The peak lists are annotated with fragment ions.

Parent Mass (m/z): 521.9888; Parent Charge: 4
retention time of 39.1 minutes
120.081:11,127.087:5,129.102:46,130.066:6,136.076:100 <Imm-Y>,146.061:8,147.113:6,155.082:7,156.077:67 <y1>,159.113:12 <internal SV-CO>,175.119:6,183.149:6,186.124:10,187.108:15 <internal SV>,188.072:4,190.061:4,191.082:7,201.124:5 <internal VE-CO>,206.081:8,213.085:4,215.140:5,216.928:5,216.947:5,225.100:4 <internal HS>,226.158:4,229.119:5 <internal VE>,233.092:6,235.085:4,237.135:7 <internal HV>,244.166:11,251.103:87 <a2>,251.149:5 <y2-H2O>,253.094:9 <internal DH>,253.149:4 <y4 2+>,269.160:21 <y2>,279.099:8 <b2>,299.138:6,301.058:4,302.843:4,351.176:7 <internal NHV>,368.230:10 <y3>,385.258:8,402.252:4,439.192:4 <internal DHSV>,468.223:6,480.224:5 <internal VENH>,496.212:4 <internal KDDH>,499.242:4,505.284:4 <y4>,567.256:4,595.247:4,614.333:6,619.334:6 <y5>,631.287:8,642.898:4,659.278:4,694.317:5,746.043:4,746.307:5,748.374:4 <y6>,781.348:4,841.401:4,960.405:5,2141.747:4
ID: DYYKDDHSVDVENHVIH
Probability correct: 0.90
Could also be: nothing close
PTMs: none; Formula: C91H129N25O32; Calculated mass: 2083.9235 Da; Matched intensity: 59%; Measured neutral mass: 2083.926 Da; Termini: one end was not made by the enzyme; Order taken from the database: D1-Y2, Y3-V11

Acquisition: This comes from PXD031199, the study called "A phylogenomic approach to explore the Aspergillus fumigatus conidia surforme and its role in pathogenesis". Recorded for this sample: material: conidial surface peptides (trypsin shaving); medium: potato dextrose agar. Proteins were subjected to digestion with trypsin. Instrument of acquisition: Q Exactive HF.